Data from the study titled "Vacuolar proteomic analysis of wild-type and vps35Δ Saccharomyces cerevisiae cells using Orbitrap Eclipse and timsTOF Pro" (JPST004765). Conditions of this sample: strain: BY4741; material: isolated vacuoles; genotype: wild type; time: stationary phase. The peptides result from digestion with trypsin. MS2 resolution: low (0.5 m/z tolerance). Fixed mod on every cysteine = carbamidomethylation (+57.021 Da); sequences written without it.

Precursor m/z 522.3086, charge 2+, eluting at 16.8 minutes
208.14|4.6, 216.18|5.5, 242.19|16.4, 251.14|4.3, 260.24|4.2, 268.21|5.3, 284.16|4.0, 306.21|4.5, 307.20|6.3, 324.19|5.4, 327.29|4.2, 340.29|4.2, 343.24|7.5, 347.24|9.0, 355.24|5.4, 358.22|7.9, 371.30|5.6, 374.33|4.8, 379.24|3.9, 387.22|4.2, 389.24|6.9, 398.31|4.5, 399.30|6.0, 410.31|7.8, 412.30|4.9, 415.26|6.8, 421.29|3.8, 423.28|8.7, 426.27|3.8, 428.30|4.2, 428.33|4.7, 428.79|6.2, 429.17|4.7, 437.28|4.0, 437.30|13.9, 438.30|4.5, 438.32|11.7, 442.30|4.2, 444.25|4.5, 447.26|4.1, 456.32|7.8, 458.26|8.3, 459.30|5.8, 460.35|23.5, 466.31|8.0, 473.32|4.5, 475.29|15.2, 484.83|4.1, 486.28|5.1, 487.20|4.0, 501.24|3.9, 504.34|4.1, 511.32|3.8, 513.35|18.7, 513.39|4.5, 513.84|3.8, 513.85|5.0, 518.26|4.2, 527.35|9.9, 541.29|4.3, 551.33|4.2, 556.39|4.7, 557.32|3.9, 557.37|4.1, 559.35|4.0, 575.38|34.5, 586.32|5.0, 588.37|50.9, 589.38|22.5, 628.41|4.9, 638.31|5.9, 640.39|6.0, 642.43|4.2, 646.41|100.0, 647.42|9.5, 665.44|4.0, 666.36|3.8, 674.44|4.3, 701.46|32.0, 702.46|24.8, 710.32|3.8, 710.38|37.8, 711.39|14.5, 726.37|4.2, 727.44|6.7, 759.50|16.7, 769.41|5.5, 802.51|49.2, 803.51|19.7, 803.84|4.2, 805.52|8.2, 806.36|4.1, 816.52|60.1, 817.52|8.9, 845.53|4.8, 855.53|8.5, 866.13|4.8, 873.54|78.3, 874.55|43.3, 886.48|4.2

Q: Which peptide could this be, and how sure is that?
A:
1. GIATLLQAEK (prob. 99%)

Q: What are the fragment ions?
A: b3 (242.19) | b4 (343.24) | y3 (347.24) | y8^2 (437.30) | b5 (456.32) | y4-NH3 (458.26) | y4 (475.29) | parent-H2O^2 (513.35) | y5 (588.37) | y5+i (589.38) | y6 (701.46) | y7 (802.51) | y7+i (803.51) | y8-H2O (855.53) | y8 (873.54) | y8+i (874.55)